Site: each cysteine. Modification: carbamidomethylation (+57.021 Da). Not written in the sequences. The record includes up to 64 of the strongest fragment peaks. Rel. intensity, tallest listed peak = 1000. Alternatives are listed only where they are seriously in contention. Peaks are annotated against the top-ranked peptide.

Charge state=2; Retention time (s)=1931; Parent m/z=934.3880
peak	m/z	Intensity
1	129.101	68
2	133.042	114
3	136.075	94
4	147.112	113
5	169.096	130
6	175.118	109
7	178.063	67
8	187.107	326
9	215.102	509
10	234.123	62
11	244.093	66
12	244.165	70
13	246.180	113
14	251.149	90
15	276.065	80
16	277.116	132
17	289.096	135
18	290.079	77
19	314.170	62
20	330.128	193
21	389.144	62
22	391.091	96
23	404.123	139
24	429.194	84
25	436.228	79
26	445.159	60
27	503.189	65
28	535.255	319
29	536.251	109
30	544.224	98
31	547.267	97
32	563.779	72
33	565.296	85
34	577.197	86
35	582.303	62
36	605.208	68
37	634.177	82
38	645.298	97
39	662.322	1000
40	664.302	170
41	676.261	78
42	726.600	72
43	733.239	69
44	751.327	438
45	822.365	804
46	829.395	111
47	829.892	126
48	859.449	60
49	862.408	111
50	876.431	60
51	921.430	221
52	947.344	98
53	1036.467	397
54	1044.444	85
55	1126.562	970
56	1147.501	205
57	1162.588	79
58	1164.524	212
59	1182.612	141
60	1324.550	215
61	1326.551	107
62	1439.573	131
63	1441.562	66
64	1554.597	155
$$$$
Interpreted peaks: 147.112 is y1, 246.180 is y2, 535.255 is y4, 664.302 is y5, 751.327 is y6, 822.365 is y7, 921.430 is y8, 1036.467 is y9, 1164.524 is y10, 1324.550 is y11, 1439.573 is y12, 1554.597 is y13, 215.102 is b2, 314.170 is b3, 429.194 is b4, 544.224 is b5, 947.344 is b8, 129.101 is y1-H2O, 1147.501 is y10-NH3, 187.107 is a2, 244.093 is internal-QD, 276.065 is internal-DC, 289.096 is internal-CQ, 290.079 is internal-EC, 330.128 is internal-DVD, 391.091 is internal-DDC, 404.123 is internal-DCQ, 445.159 is internal-DVDD, 503.189 is internal-CQDV, 133.042 is Imm-C(cam)
Possible sequences:
* VDVDDCQDVASECEVK (almost certain)
Modified residues: only the fixed ones; Molecular formula: C73H118N20O33S2; Calculated mass: 1866.7612 Da; Mass error: +0.2 ppm; Cleavages seen: 13 of 15; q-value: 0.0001; Protein match: Thioredoxin (TXN, P10599); Location: 57-72; Precursor neutral mass: 1866.761 Da; Termini: one end was not made by the enzyme

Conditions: The sample is from Homo sapiens. Conditions of this sample: material: saliva. The protease here was trypsin. Instrument: Q Exactive, HCD.